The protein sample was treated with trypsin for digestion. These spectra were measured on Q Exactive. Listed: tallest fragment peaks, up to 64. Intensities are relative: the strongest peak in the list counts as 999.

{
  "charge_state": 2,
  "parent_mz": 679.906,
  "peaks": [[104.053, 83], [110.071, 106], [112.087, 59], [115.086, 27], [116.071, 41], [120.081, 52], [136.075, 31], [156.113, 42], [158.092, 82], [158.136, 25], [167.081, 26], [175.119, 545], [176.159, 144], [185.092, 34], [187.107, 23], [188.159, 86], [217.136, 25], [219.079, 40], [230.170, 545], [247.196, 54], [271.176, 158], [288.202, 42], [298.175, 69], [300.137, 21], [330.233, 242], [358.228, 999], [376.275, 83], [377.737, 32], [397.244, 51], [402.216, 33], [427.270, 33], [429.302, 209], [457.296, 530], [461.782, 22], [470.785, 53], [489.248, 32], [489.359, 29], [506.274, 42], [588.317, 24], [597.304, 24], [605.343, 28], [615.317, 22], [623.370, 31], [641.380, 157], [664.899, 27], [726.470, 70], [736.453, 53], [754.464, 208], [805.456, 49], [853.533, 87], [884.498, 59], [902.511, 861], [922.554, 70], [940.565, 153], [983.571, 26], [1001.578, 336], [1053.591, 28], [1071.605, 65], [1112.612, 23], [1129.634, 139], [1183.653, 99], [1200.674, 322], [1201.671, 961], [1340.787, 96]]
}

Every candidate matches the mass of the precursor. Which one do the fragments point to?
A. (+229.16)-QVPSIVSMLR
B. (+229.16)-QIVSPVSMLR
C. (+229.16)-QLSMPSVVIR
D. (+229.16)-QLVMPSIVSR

A, peptide (+229.16)-QVPSIVSMLR.

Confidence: high, 99%
Interpreted peaks: 175.119 [y1]; 288.202 [y2]; 506.274 [y4]; 605.343 [y5]; 805.456 [y7]; 902.511 [y8]; 1001.578 [y9]; 358.228 [b1]; 457.296 [b2]; 641.380 [b4]; 754.464 [b5]; 853.533 [b6]; 940.565 [b7]; 1071.605 [b8]; 158.092 [y1-NH3]; 271.176 [y2-NH3]; 402.216 [y3-NH3]; 489.248 [y4-NH3]; 588.317 [y5-NH3]; 884.498 [y8-H2O]; 983.571 [y9-H2O]; 623.370 [b4-H2O]; 736.453 [b5-H2O]; 922.554 [b7-H2O]; 1053.591 [b8-H2O]; 330.233 [a1]; 429.302 [a2]; 726.470 [a5]; 167.081 [int PS-H2O]; 185.092 [int PS]; 187.107 [int VS]; 219.079 [int SM]; 298.175 [int PSI]; 397.244 [int VPSI]; 615.317 [int PSIVSM]; 104.053 [Imm-M]; 112.087 [Imm-R-NH3]; 230.170 [intact tag]